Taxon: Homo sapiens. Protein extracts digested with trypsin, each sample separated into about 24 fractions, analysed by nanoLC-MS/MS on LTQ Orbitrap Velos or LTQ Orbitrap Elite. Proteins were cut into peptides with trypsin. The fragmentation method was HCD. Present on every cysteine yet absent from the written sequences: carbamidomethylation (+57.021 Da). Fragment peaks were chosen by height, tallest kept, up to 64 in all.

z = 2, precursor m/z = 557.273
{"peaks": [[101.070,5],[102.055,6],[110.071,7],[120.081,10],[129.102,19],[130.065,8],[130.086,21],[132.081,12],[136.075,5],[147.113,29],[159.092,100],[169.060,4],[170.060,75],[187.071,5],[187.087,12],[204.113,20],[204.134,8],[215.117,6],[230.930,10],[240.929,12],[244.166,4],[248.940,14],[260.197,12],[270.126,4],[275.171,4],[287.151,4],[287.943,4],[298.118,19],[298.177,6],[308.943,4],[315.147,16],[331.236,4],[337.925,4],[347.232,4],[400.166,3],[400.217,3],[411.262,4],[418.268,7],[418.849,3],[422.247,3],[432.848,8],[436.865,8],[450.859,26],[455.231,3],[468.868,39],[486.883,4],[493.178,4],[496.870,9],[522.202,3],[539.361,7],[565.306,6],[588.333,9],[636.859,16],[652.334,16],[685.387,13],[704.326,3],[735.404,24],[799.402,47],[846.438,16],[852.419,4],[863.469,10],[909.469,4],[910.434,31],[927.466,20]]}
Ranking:
1. WQFSM[+15.9949]SAIK (near certain)
Chemical formula: C51H76N12O14S; Theoretical neutral mass: 1112.5325 Da; Backbone bonds with an ion: 8 of 8; Source protein: Transcription elongation regulator 1 (TCERG1, O14776); Taxon: Homo sapiens; Order not shown by the fragments: none
Identified fragments: 101.070 [immonium Q] | 120.081 [immonium F] | 129.102 [y1-H2O] | 130.086 [y1-NH3] | 147.113 [y1] | 159.092 [immonium W] | 260.197 [y2] | 287.151 [a2] | 298.118 [b2-NH3] | 315.147 [b2] | 331.236 [y3] | 418.268 [y4] | 455.231 [y8-H2O++] | 565.306 [y5] | 652.334 [y6] | 735.404 [y7-CH4SO] | 799.402 [y7] | 863.469 [y8-CH4SO] | 909.469 [y8-H2O] | 910.434 [y8-NH3] | 927.466 [y8]